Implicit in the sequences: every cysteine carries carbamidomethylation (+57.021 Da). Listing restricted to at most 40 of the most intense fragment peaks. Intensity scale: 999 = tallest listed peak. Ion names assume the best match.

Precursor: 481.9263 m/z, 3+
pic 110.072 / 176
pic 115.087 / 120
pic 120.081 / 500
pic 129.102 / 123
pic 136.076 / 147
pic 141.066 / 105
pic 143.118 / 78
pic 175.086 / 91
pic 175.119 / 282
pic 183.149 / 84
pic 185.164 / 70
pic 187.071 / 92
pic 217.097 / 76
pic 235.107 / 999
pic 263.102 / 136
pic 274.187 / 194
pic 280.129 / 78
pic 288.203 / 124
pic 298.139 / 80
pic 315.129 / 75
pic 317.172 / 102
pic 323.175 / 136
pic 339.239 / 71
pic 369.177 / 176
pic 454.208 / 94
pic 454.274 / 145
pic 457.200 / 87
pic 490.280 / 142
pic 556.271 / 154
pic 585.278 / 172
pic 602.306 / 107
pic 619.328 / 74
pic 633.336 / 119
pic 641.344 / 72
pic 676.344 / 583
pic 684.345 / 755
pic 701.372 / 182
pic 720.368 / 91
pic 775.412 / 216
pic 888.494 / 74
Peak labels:
115.087 → a_2
175.119 → y_1
315.129 → internal AGAD
457.200 → b_6
490.280 → y_4
556.271 → b_7
619.328 → y_5
676.344 → y_6
775.412 → y_7
888.494 → y_8
Top candidate: AAGADAVLVGEALMR
Match probability: 98%
Formula: C61H106N18O20S; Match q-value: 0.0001; Order not fixed by the main ion series: A1-A6, A12-M14

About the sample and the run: The sample: organism: Synechococcus; treatment: cyanophage infection. The protein sample was treated with trypsin for digestion. Spectra from Q Exactive, fragmentation method HCD.